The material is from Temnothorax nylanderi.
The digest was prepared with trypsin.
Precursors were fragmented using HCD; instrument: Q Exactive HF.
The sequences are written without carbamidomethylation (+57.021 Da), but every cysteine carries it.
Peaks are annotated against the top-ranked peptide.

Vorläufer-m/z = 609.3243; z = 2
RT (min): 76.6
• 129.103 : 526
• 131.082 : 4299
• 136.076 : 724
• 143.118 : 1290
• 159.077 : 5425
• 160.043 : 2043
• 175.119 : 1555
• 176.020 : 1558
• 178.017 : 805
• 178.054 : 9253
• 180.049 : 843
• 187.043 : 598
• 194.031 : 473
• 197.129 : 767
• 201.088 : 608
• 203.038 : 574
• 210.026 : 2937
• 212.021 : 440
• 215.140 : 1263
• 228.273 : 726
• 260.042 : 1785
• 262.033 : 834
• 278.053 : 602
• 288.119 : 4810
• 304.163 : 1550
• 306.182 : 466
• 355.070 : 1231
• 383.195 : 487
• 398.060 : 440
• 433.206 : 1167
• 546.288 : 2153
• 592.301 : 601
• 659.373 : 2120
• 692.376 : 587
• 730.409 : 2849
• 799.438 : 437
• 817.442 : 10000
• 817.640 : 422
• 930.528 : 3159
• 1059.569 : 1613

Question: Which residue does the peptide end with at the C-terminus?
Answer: R (arginine).

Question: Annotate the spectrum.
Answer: 131.082 -> a(2), 159.077 -> b(2), 175.119 -> y(1), 201.088 -> internal AE, 288.119 -> b(3), 304.163 -> y(2), 383.195 -> b(4)-H2O, 433.206 -> y(3), 546.288 -> y(4), 659.373 -> y(5), 730.409 -> y(6), 799.438 -> y(7)-H2O, 817.442 -> y(7), 930.528 -> y(8), 1059.569 -> y(9)

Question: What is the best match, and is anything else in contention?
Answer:
  SAEISAILEER (99%)

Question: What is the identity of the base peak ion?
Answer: It is y(7) at m/z 817.442: the last 7 residues (SAILEER), charge 1+.

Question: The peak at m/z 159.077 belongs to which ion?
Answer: The identity of the m/z 159.077 peak is b(2): the first 2 residues (SA), charge 1+.

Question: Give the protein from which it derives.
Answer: ATP synthase subunit alpha (LOC112455339, A0A6J1PVT0, Temnothorax curvispinosus), residues 43 to 53.